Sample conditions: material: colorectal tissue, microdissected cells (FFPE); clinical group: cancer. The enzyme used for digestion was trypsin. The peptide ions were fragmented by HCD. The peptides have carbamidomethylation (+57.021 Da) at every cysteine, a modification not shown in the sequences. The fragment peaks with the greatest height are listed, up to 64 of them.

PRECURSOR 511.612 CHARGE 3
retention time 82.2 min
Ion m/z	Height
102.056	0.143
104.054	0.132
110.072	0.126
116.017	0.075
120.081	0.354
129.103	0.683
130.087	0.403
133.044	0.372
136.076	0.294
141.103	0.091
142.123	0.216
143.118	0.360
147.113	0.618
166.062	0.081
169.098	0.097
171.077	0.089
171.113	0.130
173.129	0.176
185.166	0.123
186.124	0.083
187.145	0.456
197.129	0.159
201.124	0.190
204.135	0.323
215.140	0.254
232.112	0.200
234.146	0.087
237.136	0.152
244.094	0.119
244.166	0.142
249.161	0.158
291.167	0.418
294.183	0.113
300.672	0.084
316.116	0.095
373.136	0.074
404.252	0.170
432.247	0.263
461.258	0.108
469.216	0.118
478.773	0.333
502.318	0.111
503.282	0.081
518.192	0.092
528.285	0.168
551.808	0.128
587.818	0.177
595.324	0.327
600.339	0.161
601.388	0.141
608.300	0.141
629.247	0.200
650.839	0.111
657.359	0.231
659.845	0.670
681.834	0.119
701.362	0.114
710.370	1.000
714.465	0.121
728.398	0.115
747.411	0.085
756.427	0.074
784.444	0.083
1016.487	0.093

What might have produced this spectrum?
ITESPRASMGVLSGK [0.99]

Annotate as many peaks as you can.
y14++ 710.370; y1-H2O 129.103; y13++ 659.845; y1 147.113; a2 187.145; y3 291.167; y1-NH3 130.087; y12++ 595.324; y2 204.135; b2 215.140; LS internal 201.124; LS-CO internal 173.129; y4 404.252; b2-H2O 197.129; imm. E 102.056; imm. M 104.054; y11++ 551.808; y14-H2O++ 701.362; y13-H2O++ 650.839; y2-H2O 186.124; y10++ 503.282

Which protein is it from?
TP53-binding protein 1 (TP53BP1, Q12888), residues 1653 to 1667.

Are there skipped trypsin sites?
Missed sites: 1, after R6.

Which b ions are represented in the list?
b2.